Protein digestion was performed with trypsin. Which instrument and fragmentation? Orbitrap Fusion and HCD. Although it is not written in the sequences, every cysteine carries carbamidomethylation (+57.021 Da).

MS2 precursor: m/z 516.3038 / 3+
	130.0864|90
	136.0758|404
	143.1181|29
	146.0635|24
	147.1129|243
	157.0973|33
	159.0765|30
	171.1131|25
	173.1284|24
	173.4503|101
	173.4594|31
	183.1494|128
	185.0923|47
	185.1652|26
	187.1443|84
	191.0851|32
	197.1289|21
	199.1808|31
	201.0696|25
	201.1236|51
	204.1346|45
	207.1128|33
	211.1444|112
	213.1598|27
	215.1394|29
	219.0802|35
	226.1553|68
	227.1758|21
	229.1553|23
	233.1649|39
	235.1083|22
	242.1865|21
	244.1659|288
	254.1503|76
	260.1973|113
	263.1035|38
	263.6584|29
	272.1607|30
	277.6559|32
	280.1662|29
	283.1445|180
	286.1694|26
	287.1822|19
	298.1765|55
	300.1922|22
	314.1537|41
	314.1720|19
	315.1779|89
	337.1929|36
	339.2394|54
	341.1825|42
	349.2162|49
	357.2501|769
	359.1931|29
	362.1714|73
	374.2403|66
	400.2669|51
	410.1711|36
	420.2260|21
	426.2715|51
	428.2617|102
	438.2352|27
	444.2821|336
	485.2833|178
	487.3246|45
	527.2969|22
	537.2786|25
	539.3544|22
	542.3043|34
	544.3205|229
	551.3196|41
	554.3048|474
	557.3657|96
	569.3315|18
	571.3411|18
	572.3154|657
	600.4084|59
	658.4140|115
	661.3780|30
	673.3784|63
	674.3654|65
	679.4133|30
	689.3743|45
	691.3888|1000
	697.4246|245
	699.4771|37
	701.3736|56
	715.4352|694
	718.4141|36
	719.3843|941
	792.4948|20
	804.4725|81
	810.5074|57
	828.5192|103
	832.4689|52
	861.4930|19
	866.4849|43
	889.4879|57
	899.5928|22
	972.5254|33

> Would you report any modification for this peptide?
No, nothing to report.

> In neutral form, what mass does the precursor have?
A neutral mass of 1545.890 Da follows from (m/z − 1.00728) × 3.

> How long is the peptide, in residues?
It has 15 residues.

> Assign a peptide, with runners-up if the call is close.
RSAIGSFLGTLSPLK
Match confidence: very strong

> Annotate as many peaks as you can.
- 147.1129: y1
- 260.1973: y2
- 357.2501: y3
- 444.2821: y4
- 557.3657: y5
- 658.4140: y6
- 715.4352: y7
- 828.5192: y8
- 315.1779: b3
- 428.2617: b4
- 485.2833: b5
- 572.3154: b6
- 719.3843: b7
- 832.4689: b8
- 889.4879: b9
- 130.0864: y1-NH3
- 242.1865: y2-H2O
- 339.2394: y3-H2O
- 426.2715: y4-H2O
- 539.3544: y5-H2O
- 697.4246: y7-H2O
- 349.2162: y7-H2O²⁺
- 810.5074: y8-H2O
- 551.3196: y11-H2O²⁺
- 554.3048: b6-H2O
- 277.6559: b6-H2O²⁺
- 701.3736: b7-H2O
- 972.5254: b10-H2O
- 287.1822: a3
- 400.2669: a4
- 544.3205: a6
- 691.3888: a7
- 804.4725: a8
- 861.4930: a9
- 143.1181: internal-IG-CO
- 157.0973: internal-SP-CO
- 159.0765: internal-SA
- 171.1131: internal-IG
- 173.1284: internal-LS-CO
- 183.1494: internal-PL-CO
- 185.0923: internal-SP
- 187.1443: internal-TL-CO
- 197.1289: internal-TL-H2O
- 201.1236: internal-LS
- 207.1128: internal-SF-CO
- 211.1444: internal-PL
- 215.1394: internal-TL
- 235.1083: internal-SF
- 254.1503: internal-SAI-H2O
- 272.1607: internal-SAI
- 280.1662: internal-LSP-H2O
- 298.1765: internal-LSP
- 359.1931: internal-GTLS

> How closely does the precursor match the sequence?
The calculated m/z equals 516.3032; accordingly, the error equals +1.1 ppm.

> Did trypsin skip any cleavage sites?
1 skipped, after R1.